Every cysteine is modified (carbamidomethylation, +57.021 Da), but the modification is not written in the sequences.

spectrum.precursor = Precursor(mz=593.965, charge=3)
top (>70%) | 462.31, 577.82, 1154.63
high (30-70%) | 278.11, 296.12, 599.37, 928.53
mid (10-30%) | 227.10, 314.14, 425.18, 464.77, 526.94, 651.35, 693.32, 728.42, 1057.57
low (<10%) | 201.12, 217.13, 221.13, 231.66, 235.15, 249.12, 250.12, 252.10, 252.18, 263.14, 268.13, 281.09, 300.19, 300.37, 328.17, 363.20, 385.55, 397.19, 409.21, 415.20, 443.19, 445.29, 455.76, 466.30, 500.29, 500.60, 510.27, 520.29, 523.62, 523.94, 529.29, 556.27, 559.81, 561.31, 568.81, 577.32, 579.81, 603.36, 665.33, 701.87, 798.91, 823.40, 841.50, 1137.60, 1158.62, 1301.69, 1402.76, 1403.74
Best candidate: LS(+79.97)PTFPESIEHPLAR(+6.02) (very strong, 99%)
Modifications: phosphorylation on S2 and a heavy SILAC label on R15
Elemental formula: C71[13C]6H121N20O26P
Intensity explained: 76%
Cleavages seen: 11 of 14
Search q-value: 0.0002
From protein: RNA-binding E3 ubiquitin-protein ligase MEX3C (MEX3C, Q5U5Q3)
Protein positions: 544-558
Species: Homo sapiens
Precursor neutral mass: 1778.873 Da
Residues the ladder does not order: L1-S2, P12-L13, A14-R15
Explained peaks: 201.12 [int SI], 221.13 [int TF-CO], 227.10 [int PE], 231.66 [y4^2], 249.12 [int TF], 252.18 [y2], 281.09 [b2], 296.12 [int PES-H2O], 300.19 [y5^2], 314.14 [int PES], 445.29 [y4-NH3], 455.76 [y8-H2O^2], 462.31 [y4], 464.77 [y8^2], 500.60 [y13^3], 520.29 [y9-H2O^2], 529.29 [y9^2], 556.27 [int PESIE], 561.31 [precursor-H3PO4^3], 568.81 [y10-H2O^2], 577.82 [y10^2], 599.37 [y5], 651.35 [y11^2], 693.32 [int PESIEH], 701.87 [y12^2], 728.42 [y6], 841.50 [y7], 928.53 [y8], 1057.57 [y9], 1137.60 [y10-NH3], 1154.63 [y10], 1301.69 [y11]

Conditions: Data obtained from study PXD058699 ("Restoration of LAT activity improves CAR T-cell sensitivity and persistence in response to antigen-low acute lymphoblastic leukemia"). Source organism: Homo sapiens. Recorded for this sample: strain: Jurkat (CD22BBz CAR clone) co-incubated with NALM6; material: cells; time: 15 min co-incubation; extract: phosphopeptides (TiO2 and Fe-NTA enrichment); fraction: high pH fraction 6. The proteins had been digested by trypsin. Instrument = Q Exactive HF-X; fragmentation = HCD.